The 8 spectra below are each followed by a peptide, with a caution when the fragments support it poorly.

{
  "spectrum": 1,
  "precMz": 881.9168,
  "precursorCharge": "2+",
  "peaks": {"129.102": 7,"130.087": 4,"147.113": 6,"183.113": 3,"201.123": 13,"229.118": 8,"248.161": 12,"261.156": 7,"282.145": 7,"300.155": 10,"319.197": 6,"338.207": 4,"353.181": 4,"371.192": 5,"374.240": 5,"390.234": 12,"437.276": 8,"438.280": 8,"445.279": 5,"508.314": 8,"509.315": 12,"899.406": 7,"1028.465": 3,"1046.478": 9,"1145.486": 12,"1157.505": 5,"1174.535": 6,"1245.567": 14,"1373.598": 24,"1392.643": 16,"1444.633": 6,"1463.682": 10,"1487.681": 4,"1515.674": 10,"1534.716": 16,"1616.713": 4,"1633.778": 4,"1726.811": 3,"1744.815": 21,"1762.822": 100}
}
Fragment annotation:
147.113 → y1
248.161 → y2
319.197 → y3
390.234 → y4
899.406 → y9
1046.478 → y10
1174.535 → y11
1245.567 → y12
1392.643 → y13
1463.682 → y14
1534.716 → y15
1633.778 → y16
229.118 → b2
300.155 → b3
371.192 → b4
1145.486 → b11
1373.598 → b13
1444.633 → b14
1515.674 → b15
1616.713 → b16
129.102 → y1-H2O
130.087 → y1-NH3
1028.465 → y10-H2O
1157.505 → y11-NH3
282.145 → b3-H2O
353.181 → b4-H2O
201.123 → a2
1487.681 → a15
1762.822 → prec
Candidates: {"EVAAFAQFGSDLDAATK with a sodium ion in place of a proton (+21.982 Da); the site is not settled": "90%"}

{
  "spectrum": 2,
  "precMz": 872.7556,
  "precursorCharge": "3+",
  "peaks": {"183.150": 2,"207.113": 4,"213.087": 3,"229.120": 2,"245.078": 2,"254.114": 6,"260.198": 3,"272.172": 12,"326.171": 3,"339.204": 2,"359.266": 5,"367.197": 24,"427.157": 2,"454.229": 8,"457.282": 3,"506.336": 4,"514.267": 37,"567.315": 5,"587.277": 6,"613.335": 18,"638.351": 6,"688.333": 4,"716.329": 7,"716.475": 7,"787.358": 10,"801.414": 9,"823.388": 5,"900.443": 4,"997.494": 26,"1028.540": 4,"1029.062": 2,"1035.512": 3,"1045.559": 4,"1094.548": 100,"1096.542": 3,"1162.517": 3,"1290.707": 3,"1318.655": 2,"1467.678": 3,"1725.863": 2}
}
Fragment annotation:
272.172 → y2
587.277 → y5
787.358 → y7
900.443 → y8
997.494 → y9
1094.548 → y10
688.333 → b6
801.414 → b7
1035.512 → b9
207.113 → a2
213.087 → internal-PD
229.120 → internal-DL
245.078 → internal-DE
326.171 → internal-PDL
454.229 → internal-PDLQ
567.315 → internal-PDLQI
638.351 → internal-PDLQIA
Candidates: {"AYPDLQIAYLDEEPPLAEGEEPR via the M+1 peak": "99%"}
Calculated mass: 2614.2439 Da
Explained intensity: 58%
Bond coverage: 9 of 22

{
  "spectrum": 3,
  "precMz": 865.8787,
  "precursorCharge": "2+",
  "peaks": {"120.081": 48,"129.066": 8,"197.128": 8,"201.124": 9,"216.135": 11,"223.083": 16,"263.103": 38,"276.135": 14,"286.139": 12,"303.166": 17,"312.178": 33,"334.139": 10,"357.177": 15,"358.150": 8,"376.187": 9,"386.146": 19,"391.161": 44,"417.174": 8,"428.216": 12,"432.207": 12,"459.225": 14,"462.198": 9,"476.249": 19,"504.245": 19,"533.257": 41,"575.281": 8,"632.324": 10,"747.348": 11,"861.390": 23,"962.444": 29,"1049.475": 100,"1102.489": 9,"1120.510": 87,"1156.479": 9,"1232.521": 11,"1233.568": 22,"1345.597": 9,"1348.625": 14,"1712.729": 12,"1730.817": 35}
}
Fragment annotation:
312.178 → y2
1232.521 → y10
1345.597 → y11
223.083 → b2
386.146 → b3
358.150 → a3
120.081 → immonium F
Candidates: {"[Formyl]-HGYIGEFEEVDDHR": "30%", "something else": "70%"}

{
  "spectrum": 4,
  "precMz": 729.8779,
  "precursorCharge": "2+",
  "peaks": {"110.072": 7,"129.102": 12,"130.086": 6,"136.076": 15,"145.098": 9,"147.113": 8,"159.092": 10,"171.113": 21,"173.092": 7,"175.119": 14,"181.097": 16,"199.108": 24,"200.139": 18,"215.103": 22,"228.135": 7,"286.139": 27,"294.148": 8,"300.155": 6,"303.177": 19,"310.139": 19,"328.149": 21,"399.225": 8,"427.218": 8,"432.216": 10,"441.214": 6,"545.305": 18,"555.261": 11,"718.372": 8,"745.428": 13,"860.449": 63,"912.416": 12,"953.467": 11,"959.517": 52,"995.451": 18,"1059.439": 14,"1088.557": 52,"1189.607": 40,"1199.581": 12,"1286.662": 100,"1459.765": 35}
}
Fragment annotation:
175.119 → y1
303.177 → y2
432.216 → y3
545.305 → y4
745.428 → y6
860.449 → y7
959.517 → y8
1088.557 → y9
1189.607 → y10
1286.662 → y11
173.092 → b2
145.098 → a2
171.113 → internal-TP-CO
181.097 → internal-TP-H2O
199.108 → internal-TP
215.103 → internal-VS[Formyl]
300.155 → internal-TPT
310.139 → internal-PTE-H2O
328.149 → internal-PTE
427.218 → internal-PTEV
Candidates: {"ATPTEVS[Formyl]SILEQR": "85%", "something else": "15%"}
Calculated mass: 1457.7362 Da
Explained intensity: 68%
Bond coverage: 10 of 12

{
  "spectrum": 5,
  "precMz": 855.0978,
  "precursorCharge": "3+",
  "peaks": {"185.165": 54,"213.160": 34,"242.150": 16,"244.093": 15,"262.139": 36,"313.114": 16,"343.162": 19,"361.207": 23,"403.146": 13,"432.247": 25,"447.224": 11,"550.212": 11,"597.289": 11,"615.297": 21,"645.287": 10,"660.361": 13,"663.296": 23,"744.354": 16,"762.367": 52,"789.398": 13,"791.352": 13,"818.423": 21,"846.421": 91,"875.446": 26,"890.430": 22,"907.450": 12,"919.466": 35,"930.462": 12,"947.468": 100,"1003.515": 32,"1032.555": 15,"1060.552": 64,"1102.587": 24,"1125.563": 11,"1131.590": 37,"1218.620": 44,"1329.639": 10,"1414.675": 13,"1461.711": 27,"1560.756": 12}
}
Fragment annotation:
262.139 → y2
361.207 → y3
432.247 → y4
660.361 → y6
789.398 → y7
846.421 → y8
947.468 → y9
1060.552 → y10
1131.590 → y11
1218.620 → y12
1461.711 → y14
1560.756 → y15
213.160 → b2
615.297 → b6
762.367 → b7
875.446 → b8
1003.515 → b9
1102.587 → b10
1329.639 → y13-NH3
597.289 → b6-H2O
744.354 → b7-H2O
1414.675 → b13-H2O
185.165 → a2
242.150 → internal-LQ
244.093 → internal-DQ
343.162 → internal-QVD
403.146 → internal-TDDA
447.224 → internal-DAFL
Candidates: {"IVTDDAFLQVDQSALTGES[Formyl]LAVDK": "90%"}
Calculated mass: 2562.2701 Da
Explained intensity: 81%
Bond coverage: 16 of 23

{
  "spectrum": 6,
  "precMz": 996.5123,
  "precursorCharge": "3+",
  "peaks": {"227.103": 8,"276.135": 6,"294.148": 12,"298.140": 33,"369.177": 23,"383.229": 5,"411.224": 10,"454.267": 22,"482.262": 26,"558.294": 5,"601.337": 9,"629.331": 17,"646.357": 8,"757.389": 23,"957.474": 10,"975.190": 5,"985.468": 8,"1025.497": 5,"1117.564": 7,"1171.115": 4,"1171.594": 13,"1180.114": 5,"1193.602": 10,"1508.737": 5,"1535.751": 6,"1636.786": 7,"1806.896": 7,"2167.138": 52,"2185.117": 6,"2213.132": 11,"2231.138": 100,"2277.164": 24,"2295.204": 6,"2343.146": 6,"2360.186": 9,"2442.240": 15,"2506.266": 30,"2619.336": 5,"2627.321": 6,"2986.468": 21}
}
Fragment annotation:
294.148 → y2
957.474 → y8
1193.602 → y10
1806.896 → y17
2231.138 → y21
1180.114 → y22 2+
2506.266 → y23
2619.336 → y24
298.140 → b3
369.177 → b4
482.262 → b5
629.331 → b6
757.389 → b7
2167.138 → y21-CH4SO
2213.132 → y21-H2O
2295.204 → y22-CH4SO
1171.594 → y22-NH3 2+
454.267 → a5
601.337 → a6
227.103 → internal-PE
276.135 → internal-FQ
411.224 → internal-PEAL
558.294 → internal-PEALF
Candidates: {"APEALFQPS[Formyl]VLGLESGGIHVTTFNSIM[Oxidation]K": "20%", "APEALFQPSVLGLES[Formyl]GGIHVTTFNSIM[Oxidation]K": "15%", "something else": "65%"}
These differ only in where the modification sits.

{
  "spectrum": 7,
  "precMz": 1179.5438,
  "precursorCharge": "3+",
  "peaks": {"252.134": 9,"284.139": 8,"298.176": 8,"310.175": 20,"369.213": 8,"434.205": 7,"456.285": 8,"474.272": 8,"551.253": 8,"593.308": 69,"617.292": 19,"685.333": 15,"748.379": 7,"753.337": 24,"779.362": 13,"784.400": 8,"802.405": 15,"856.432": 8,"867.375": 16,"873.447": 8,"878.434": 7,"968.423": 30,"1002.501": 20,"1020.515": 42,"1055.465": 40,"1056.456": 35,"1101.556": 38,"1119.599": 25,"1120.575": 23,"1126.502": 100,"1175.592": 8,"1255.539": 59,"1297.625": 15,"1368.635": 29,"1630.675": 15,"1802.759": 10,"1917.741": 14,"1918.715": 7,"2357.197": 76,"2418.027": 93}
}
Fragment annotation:
310.175 → y2
593.308 → y4
753.337 → y5
867.375 → y6
968.423 → y7
1055.465 → y8
1126.502 → y9
1255.539 → y10
1368.635 → y11
1630.675 → y13
1802.759 → y15
2418.027 → y21
434.205 → b4
802.405 → b8
873.447 → b9
1020.515 → b10
1119.599 → b11
685.333 → b7-H2O
784.400 → b8-H2O
856.432 → b9-NH3
1002.501 → b10-H2O
1101.556 → b11-H2O
284.139 → internal-PW
298.176 → internal-PIS
369.213 → internal-PATV
Candidates: {"VGYNPATVAFVPISGFNGDN[Deamidated]M[Oxidation]LEASTNC[Carbamidomethyl]PWYK": "65%", "VGYNPATVAFVPISGFN[Deamidated]GDNM[Oxidation]LEASTNC[Carbamidomethyl]PWYK": "30%"}
These differ only in where the modification sits.

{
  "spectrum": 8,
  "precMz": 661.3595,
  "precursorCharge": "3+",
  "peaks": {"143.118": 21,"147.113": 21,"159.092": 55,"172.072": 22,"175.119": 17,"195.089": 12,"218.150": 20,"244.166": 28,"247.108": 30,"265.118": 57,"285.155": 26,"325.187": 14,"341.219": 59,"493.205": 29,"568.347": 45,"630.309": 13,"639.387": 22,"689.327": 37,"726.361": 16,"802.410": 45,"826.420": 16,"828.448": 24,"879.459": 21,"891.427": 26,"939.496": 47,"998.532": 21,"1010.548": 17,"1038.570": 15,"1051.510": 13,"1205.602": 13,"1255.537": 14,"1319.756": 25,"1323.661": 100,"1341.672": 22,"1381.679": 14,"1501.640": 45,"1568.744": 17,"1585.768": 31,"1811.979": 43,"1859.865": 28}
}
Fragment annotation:
147.113 → y1
244.166 → y2
568.347 → y5
639.387 → y6
1010.548 → y9
1319.756 → y12
879.459 → y8-H2O
143.118 → a2
325.187 → internal-PIN
493.205 → internal-PEEH
689.327 → internal-PEEHPV
Candidates: {"VAPEEHPVLLT[Formyl]EAPINPK": "35%", "something else": "65%"}

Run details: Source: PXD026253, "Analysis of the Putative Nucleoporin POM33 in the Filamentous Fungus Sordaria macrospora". Organism: Sordaria macrospora. The peptides come from proteins digested with trypsin. Data acquired on Q Exactive HF. Peaks come from MaxQuant's processed lists, in which most multiply charged fragments are given as 1+.